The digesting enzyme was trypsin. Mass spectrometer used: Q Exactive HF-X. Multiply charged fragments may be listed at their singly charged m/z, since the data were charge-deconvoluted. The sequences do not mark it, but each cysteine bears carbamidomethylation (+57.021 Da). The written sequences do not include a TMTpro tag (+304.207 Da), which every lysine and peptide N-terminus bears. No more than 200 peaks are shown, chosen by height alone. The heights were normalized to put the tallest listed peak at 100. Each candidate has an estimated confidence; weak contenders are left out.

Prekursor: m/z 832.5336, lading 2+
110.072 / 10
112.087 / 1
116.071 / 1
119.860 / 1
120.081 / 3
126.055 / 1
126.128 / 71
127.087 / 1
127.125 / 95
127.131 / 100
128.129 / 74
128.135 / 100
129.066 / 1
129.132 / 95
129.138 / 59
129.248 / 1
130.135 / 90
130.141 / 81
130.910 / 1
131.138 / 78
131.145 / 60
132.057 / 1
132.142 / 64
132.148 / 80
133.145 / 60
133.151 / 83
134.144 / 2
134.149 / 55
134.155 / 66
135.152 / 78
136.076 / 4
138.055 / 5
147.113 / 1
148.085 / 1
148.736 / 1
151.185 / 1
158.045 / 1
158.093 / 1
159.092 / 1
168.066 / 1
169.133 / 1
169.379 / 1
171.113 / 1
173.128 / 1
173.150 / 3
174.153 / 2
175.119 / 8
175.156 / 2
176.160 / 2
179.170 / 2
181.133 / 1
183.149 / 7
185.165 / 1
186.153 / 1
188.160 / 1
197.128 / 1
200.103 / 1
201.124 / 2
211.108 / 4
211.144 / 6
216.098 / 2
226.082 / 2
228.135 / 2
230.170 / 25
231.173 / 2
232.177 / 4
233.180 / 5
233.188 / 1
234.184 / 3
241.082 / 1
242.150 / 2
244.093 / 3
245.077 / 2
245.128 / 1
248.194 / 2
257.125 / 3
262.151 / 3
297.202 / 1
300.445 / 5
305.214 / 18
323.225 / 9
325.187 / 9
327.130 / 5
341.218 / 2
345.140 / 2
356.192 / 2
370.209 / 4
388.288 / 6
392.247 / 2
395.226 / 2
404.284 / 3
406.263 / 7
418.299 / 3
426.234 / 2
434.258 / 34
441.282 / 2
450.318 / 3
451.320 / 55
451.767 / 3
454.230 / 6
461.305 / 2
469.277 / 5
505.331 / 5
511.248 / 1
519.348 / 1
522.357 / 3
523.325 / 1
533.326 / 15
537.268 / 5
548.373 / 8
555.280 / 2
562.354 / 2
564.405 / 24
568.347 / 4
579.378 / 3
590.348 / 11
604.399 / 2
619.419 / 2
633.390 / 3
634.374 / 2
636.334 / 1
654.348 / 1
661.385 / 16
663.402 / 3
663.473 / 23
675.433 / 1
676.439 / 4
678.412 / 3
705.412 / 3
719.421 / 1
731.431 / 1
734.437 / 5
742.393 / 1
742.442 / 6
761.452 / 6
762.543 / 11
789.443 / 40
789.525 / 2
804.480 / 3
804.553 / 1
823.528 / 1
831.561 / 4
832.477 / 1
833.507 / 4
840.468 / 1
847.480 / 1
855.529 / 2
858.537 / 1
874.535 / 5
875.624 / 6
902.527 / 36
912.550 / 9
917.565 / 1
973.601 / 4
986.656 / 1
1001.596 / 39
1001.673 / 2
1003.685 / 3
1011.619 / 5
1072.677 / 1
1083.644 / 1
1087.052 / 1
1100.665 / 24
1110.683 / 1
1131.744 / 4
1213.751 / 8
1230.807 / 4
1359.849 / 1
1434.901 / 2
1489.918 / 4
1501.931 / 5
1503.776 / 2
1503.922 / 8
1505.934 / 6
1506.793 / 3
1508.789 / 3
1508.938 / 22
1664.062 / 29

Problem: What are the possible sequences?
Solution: EVGAQLVVIK (secure, 99%)

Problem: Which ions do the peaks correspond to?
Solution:
- y1, 451.320
- y2, 564.405
- y3, 663.473
- y4, 762.543
- y5, 875.624
- y6, 1003.685
- y8, 1131.744
- y9, 1230.807
- b1, 434.258
- b2, 533.326
- b3, 590.348
- b4, 661.385
- b5, 789.443
- b6, 902.527
- b7, 1001.596
- b8, 1100.665
- b9, 1213.751
- y6-NH3, 986.656
- b8-NH3, 1083.644
- a1, 406.263
- a2, 505.331
- a3, 562.354
- a4, 633.390
- a5, 761.452
- a6, 874.535
- a7, 973.601
- a8, 1072.677
- precursor-H2O++, 823.528
- precursor, 1664.062
- GA internal, 129.066
- AQ internal, 200.103
- VGA internal, 228.135
- QL internal, 242.150
- GAQ internal, 257.125
- QLV internal, 341.218
- VGAQ internal, 356.192
- GAQL internal, 370.209
- intact tag, 305.214
- reporter ion, 126.128
- reporter ion, 127.125
- reporter ion, 127.131
- reporter ion, 128.129
- reporter ion, 128.135
- reporter ion, 129.132
- reporter ion, 129.138
- reporter ion, 130.135
- reporter ion, 130.141
- reporter ion, 131.138
- reporter ion, 131.145
- reporter ion, 132.142
- reporter ion, 132.148
- reporter ion, 133.145
- reporter ion, 133.151
- reporter ion, 134.144
- reporter ion, 134.149
- reporter ion, 134.155
- reporter ion, 135.152